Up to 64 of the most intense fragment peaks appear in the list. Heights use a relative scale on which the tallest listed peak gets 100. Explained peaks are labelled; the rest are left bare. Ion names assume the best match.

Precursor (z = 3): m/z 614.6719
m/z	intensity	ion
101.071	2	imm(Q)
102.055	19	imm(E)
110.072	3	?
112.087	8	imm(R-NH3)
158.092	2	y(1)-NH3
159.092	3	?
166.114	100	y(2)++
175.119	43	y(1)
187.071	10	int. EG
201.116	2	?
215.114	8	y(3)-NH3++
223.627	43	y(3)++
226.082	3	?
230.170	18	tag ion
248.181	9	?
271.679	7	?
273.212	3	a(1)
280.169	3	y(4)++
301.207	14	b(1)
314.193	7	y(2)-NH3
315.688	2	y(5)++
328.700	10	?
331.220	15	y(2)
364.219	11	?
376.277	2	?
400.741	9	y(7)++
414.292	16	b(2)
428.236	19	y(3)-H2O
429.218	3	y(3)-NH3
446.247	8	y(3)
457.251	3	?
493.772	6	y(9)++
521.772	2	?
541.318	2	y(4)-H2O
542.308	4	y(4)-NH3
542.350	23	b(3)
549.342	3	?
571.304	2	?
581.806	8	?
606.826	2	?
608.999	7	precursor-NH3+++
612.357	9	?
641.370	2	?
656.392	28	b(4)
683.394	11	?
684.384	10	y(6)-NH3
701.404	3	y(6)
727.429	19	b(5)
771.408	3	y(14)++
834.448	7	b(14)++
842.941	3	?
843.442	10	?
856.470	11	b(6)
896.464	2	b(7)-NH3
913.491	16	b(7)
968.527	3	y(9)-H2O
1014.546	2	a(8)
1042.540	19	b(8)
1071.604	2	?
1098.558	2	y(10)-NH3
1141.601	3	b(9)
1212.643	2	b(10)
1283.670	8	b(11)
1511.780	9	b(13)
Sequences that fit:
1. [+229.1629]-ALQNAEGEVAALN[+0.9840]RR, probability 0.99
Modified residues: a TMT 6/10/11-plex tag on the N-terminus and deamidation on N13; Monoisotopic mass: 1840.9958 Da; Matched intensity: 83%; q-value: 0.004; Precursor neutral mass: 1840.994 Da; Stretches of unproven order: none

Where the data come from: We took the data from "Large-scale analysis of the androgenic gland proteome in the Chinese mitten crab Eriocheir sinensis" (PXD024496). The sample originates from Eriocheir sinensis. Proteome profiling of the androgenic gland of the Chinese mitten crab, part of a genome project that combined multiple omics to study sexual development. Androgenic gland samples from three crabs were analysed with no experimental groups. The sample: material: androgenic gland. The digest was prepared with trypsin. The spectra come from Q Exactive HF, and fragmentation was by HCD.